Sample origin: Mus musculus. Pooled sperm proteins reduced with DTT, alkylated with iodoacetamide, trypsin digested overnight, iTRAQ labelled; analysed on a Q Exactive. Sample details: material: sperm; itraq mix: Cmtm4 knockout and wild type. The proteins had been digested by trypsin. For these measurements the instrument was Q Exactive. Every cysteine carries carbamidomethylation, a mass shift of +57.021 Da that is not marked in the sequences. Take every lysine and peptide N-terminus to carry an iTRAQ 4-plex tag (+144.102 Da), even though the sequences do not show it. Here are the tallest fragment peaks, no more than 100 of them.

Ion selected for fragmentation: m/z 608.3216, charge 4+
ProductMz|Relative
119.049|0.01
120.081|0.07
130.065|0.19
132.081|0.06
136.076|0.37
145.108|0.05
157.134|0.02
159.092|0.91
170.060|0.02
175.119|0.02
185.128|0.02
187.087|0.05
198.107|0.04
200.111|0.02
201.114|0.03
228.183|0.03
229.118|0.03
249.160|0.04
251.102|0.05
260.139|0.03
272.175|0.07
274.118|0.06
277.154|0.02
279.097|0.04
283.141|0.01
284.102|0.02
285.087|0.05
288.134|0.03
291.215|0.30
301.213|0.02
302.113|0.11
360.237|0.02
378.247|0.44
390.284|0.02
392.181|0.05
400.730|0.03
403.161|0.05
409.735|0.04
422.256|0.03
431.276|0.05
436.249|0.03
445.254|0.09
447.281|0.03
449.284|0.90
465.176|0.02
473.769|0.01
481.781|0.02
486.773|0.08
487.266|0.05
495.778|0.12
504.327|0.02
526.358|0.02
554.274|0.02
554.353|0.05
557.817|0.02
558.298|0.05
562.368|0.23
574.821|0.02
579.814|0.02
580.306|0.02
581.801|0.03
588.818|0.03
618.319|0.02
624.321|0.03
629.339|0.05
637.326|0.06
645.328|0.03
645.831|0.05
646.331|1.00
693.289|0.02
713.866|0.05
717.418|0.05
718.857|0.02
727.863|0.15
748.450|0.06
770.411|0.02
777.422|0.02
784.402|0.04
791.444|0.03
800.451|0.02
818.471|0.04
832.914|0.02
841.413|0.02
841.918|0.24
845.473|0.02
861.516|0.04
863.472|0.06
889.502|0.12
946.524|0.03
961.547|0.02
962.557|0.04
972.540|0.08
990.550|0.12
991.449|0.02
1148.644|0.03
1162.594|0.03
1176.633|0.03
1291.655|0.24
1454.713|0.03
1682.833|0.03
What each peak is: y1 291.215; y2 378.247; y3 449.284; y4 562.368; y5 748.450; y6 863.472; b1 301.213; b4 554.353; b5 717.418; b6 818.471; b6(2+) 409.735; b7 889.502; b7(2+) 445.254; b8 990.550; b8(2+) 495.778; b9 1176.633; b9(2+) 588.818; b10 1291.655; b10(2+) 646.331; b11 1454.713; b11(2+) 727.863; b12(2+) 784.402; b13 1682.833; b13(2+) 841.918; y2-18 360.237; y3-18 431.276; b6-18 800.451; b6-18(2+) 400.730; b7-18(2+) 436.249; b8-18 972.540; b8-18(2+) 486.773; b8-17(2+) 487.266; b9-18(2+) 579.814; b9-17(2+) 580.306; b10-18(2+) 637.326; b11-18(2+) 718.857; b13-18(2+) 832.914; a4 526.358; a8 962.557; internal IA-28 157.134; internal IA 185.128; internal LD 229.118; internal YL-28 249.160; internal DY-28 251.102; internal TW-28 260.139; internal WD-28 274.118; internal YL 277.154; internal DY 279.097; internal TW 288.134; internal WD 302.113; internal DYL 392.181; internal TWD 403.161; internal WDY 465.176; immonium Y 136.076; immonium W 159.092; tag ion 145.108
Best candidate: RPGVYTATWDYLDWIASK (very strong, 99%)
Modifications: only the fixed ones
Backbone bonds with an ion: 15 of 17
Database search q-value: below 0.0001
Source protein: Acrosin (Acr, P23578)
Species: Mus musculus
Neutral mass: 2429.257 Da